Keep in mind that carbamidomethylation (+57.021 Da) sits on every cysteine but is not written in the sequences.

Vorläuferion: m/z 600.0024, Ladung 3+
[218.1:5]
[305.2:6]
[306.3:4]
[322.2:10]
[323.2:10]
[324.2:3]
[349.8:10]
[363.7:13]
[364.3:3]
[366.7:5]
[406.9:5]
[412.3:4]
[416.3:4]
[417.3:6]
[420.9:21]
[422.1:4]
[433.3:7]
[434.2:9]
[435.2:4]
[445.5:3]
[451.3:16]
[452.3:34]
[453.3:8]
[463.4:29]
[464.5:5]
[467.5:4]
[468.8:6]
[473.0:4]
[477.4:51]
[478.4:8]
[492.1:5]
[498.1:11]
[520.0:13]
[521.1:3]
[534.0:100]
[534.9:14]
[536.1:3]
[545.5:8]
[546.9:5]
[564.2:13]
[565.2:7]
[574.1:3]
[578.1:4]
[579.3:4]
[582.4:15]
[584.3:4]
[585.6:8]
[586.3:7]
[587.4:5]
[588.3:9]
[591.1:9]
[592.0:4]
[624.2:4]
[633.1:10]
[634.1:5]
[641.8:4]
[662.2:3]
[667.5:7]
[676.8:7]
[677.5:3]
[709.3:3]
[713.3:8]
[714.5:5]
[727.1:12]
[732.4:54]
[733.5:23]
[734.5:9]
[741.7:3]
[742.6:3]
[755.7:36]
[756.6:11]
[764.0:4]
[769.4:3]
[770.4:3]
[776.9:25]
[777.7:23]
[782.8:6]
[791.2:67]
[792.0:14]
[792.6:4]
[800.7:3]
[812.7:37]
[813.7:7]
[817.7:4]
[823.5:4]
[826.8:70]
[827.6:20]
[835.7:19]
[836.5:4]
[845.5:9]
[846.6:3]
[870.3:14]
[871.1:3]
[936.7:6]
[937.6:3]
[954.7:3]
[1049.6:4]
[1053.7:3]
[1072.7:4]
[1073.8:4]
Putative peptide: RARAAAENIIPTSTGAAK (99%)
Modified residues: none
Calculated monoisotopic mass: 1796.9857 Da
Precursor mass error: -0.2 ppm
Backbone bonds with an ion: 10 of 17
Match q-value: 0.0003
From protein: Glyceraldehyde-3-phosphate dehydrogenase 1 (gapA, P09124)
Species: Bacillus subtilis
Neutral mass: 1796.985 Da
Marked peaks:
| m/z | ion |
|---|---|
| 534.0 | b10++ |
| 826.8 | b17++ |
| 791.2 | b16++ |
| 732.4 | y8 |
| 477.4 | b9++ |
| 755.7 | b15++ |
| 733.5 | y8 isotope |
| 420.9 | b8++ |
| 582.4 | b11++ |
| 363.7 | b7++ |
| 727.1 | b14++ |
| 633.1 | b12++ |
| 845.5 | y9 |
| 218.1 | y2 |
| 1072.7 | y11 |
| 846.6 | y9 isotope |

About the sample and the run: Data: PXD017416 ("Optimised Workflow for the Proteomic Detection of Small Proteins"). The sample is from Bacillus subtilis subsp. subtilis str. 168. Recorded for this sample: strain: 168 trp+; material: cells (intracellular proteins); extract: Lys-C digest; method: LTQ Orbitrap Elite, CID. Method used for fragmentation: CID. Expect fragment mass errors of up to 0.5 m/z.